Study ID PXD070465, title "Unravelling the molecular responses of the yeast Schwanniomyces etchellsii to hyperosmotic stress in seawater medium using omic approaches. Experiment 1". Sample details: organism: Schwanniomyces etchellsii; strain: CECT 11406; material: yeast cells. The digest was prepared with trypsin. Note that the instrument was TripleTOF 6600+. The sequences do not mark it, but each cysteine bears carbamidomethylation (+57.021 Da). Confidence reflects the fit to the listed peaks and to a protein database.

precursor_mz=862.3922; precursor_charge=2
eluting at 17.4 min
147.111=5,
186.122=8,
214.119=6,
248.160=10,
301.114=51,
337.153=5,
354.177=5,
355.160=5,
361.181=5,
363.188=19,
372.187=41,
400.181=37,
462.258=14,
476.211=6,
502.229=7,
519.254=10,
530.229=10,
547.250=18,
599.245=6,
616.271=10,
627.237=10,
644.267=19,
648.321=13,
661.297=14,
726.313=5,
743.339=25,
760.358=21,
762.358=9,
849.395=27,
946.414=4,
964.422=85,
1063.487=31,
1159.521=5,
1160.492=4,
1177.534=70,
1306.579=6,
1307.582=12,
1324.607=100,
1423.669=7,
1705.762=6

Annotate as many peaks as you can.
y1	147.11
y2	248.16
y3	363.19
y4	462.26
y6	648.32
y7	762.36
y8	849.40
y9	964.42
y10	1063.49
y11	1177.53
y12	1324.61
y13	1423.67
b3	301.11
b4	400.18
b5	547.25
b6	661.30
b7	760.36
y9-H2O	946.41
y11-H2O	1159.52
y11-NH3	1160.49
y12-H2O	1306.58
y12-NH3	1307.58
b5-NH3	530.23
b6-NH3	644.27
b7-NH3	743.34
a4	372.19
a5	519.25
internal-NV-CO	186.12
internal-NV	214.12
internal-DNVF	476.21

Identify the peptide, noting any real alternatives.
ADNVFNVDSNGEVDTK (99%)

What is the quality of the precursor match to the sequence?
The deviation from the calculated m/z of 862.3921 is +0.1 ppm.

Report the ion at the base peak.
The peak at m/z 1324.607 belongs to y12, i.e. the last 12 residues (FNVDSNGEVDTK), charge 1+.